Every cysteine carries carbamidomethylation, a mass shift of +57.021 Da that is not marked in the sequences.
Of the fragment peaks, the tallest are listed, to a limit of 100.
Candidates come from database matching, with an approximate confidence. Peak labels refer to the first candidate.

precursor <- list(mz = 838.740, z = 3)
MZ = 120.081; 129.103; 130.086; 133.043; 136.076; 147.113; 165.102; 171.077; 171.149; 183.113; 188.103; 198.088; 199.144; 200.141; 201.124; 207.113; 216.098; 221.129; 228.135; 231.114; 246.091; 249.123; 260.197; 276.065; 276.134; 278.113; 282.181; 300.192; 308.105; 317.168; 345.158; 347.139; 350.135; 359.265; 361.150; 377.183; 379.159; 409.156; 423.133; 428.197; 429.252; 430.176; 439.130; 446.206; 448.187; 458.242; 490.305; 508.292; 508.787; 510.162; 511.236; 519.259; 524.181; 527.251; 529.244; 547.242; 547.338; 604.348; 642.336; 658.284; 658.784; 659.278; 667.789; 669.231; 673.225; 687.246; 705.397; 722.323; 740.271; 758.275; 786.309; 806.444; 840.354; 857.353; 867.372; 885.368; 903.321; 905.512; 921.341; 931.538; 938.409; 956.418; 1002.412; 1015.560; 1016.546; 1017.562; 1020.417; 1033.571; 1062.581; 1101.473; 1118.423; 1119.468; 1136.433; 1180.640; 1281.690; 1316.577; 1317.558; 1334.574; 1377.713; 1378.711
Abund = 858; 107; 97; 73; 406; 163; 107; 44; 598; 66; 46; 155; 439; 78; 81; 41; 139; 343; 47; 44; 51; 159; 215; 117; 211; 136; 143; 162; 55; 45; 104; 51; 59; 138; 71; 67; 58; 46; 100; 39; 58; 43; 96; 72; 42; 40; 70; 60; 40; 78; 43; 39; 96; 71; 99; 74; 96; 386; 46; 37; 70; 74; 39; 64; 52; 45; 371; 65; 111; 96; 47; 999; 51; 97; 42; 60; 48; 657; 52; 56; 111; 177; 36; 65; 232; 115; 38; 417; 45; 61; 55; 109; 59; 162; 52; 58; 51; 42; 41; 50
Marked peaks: {"y8": 806.444, "Imm-F": 120.081, "y9": 905.512, "a2": 171.149, "b2": 199.144, "y10": 1033.571, "Imm-Y": 136.076, "y6": 604.348, "y7": 705.397, "internal-TF-CO": 221.129, "y10-NH3": 1016.546, "y2": 260.197, "internal-FQ": 276.134, "b8": 956.418, "y1": 147.113, "b3": 300.192, "y11": 1180.640, "internal-TF": 249.123, "internal-NT-H2O": 198.088, "b3-H2O": 282.181, "internal-NT": 216.098, "y3": 359.265, "internal-YN": 278.113, "internal-CD": 276.065, "b8-H2O": 938.409, "y1-H2O": 129.103, "internal-GGMV": 345.158, "internal-FCD": 423.133, "y1-NH3": 130.086, "internal-TFCD": 524.181, "internal-CDY": 439.130, "internal-VT": 201.124, "internal-CDYA": 510.162, "internal-QV-CO": 200.141, "Imm-C(cam)": 133.043, "internal-YNT-H2O": 361.150, "y4": 490.305, "internal-TFQ": 377.183, "internal-VT-H2O": 183.113, "y10-H2O": 1015.560, "b6": 722.323, "b9-H2O": 1101.473, "internal-DYA": 350.135, "internal-YNT": 379.159, "b4-H2O": 429.252, "internal-FC": 308.105, "y12": 1281.690, "b11-NH3": 1317.558, "internal-TGGM": 347.139, "internal-GGM": 246.091, "y13-NH3": 1378.711, "internal-QV": 228.135, "internal-NT-CO": 188.103, "internal-TFC": 409.156, "internal-TF-H2O": 231.114, "b11": 1334.574, "b7-H2O": 867.372, "y13-H2O": 1377.713}
Proposed sequence: VVTFCDYAYNTFQVTTGGMVLK
Confidence: very high, 99%
Alternatives: none
Backbone bonds with an ion: 15 of 21
Source protein: Complement C1q subcomponent subunit B (C1QB, P02746)
Location: 194-215
Organism: Homo sapiens
Measured neutral mass: 2513.198 Da

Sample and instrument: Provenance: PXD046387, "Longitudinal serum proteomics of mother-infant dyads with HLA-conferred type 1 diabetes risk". The sample material stems from Homo sapiens. Recorded for this sample: material: cord blood serum; clinical group: HLA-conferred type 1 diabetes risk; time: birth. Digestion of the proteins employed trypsin. Precursors were fragmented using HCD; instrument: Q Exactive HF.